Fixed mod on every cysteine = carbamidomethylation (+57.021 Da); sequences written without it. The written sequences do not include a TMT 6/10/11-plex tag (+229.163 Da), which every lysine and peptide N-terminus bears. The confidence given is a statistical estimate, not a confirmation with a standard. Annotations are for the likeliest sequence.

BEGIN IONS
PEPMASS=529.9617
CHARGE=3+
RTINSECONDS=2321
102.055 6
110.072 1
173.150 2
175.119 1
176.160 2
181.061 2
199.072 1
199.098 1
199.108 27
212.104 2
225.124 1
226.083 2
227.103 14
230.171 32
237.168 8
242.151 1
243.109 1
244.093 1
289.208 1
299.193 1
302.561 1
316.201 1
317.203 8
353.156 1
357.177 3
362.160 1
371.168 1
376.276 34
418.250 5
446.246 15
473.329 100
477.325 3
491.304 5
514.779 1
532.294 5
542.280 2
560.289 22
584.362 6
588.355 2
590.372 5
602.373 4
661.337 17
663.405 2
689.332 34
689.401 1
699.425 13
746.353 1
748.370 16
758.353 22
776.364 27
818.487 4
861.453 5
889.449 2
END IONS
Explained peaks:
y1+ +K 376.276
y2+ +P 473.329
y2++ 237.168
y3+ +E 602.373
y4+ +P 699.425
b1+ +S 317.203
b2+ +E 446.246
b3+ +N 560.289
b4+ +E 689.332
b5+ +S 776.364
b6+ +L 889.449
y3-H2O+ 584.362
b3-H2O+ 542.280
b5-H2O+ 758.353
a1+ 289.208
a2+ 418.250
a3+ 532.294
a4+ 661.337
a5+ 748.370
a6+ 861.453
internal-PE-CO 199.108
internal-EN-H2O 226.083
internal-PE 227.103
internal-EN 244.093
E immonium 102.055
whole tag 230.171
Candidates, best first: {"SENESLPEPK": "high"}
Modifications: only the fixed ones; Monoisotopic mass: 1586.8557 Da; Matched intensity: 89%; Cleavages seen: 9 of 9; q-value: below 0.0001; Precursor neutral mass: 1586.863 Da; Order taken from the database: none

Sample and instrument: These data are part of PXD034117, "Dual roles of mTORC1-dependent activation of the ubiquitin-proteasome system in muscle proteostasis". Source organism: Mus musculus. Sample conditions: material: skeletal muscle. Cleaved with trypsin. What were the spectra measured on? Q Exactive HF.